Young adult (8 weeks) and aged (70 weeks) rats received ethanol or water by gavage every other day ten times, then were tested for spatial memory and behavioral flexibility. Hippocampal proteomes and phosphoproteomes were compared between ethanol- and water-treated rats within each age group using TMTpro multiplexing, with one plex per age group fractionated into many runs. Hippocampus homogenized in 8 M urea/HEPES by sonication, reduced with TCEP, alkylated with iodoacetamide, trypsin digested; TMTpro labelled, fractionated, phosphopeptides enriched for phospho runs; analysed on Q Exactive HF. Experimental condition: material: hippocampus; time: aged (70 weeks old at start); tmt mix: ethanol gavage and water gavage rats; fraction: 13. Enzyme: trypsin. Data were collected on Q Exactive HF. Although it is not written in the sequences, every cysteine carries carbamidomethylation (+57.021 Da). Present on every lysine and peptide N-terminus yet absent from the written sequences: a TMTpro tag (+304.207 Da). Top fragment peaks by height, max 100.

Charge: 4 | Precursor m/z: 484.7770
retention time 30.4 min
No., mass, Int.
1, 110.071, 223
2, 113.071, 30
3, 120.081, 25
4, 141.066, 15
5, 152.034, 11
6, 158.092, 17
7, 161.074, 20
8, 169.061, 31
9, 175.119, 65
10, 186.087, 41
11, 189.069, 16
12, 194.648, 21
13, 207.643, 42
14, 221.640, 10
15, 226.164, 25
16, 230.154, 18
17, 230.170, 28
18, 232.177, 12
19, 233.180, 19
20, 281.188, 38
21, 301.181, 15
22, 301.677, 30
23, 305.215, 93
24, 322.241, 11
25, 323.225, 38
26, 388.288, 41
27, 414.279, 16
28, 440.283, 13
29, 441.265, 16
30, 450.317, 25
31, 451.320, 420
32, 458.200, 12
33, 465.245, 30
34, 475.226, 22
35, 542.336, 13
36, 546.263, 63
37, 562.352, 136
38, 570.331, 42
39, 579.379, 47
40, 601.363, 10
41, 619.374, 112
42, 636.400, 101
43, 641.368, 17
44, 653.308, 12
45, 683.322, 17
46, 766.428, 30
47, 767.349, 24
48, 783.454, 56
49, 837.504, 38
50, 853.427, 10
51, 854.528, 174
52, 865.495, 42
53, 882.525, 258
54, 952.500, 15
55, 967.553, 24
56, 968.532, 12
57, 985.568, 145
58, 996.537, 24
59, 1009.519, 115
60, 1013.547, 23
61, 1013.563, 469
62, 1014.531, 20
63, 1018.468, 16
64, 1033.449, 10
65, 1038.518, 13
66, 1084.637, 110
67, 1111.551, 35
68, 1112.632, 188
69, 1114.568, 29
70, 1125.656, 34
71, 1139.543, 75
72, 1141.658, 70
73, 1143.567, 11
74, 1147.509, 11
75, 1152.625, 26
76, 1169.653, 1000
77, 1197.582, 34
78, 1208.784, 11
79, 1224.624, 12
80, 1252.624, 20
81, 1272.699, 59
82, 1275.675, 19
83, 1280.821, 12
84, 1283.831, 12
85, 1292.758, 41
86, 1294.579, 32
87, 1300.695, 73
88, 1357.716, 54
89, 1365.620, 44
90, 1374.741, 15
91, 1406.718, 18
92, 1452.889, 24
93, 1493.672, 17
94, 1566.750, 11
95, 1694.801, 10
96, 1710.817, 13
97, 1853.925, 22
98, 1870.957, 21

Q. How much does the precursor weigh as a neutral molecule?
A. By the relation M = (m/z − 1.00728) × 4, M is 1935.079 Da.

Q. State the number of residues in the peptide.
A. It has 12 residues.

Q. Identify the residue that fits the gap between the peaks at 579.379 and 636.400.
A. The distance between the peaks is 57.021, which fits the residue mass of glycine (G), 57.021.

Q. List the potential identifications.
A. RHQGVMVGMGQK 99%

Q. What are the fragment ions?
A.
451.320  y1
226.164  y1(2+)
579.379  y2
636.400  y3
783.454  b4
882.525  b5
1013.563  b6
1112.632  b7
1169.653  b8
1300.695  b9
1357.716  b10
562.352  y2-NH3
619.374  y3-NH3
766.428  b4-NH3
865.495  b5-NH3
996.537  b6-NH3
1152.625  b8-NH3
854.528  a5
985.568  a6
1084.637  a7
1141.658  a8
1272.699  a9
158.092  internal-QG-CO
161.074  internal-GM-CO
186.087  internal-QG
189.069  internal-GM
110.071  H immonium
305.215  cleaved tag

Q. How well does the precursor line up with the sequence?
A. Theory gives m/z 484.7771; the error is then -0.2 ppm.

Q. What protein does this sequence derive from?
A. Actin, cytoplasmic 2 (Actg1, P63259), residues 39 to 50 (shared; other genes: 8).

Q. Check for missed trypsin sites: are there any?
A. Cleavage was missed after R1, for a total of 1.

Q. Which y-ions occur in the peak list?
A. y1, y2 and y3.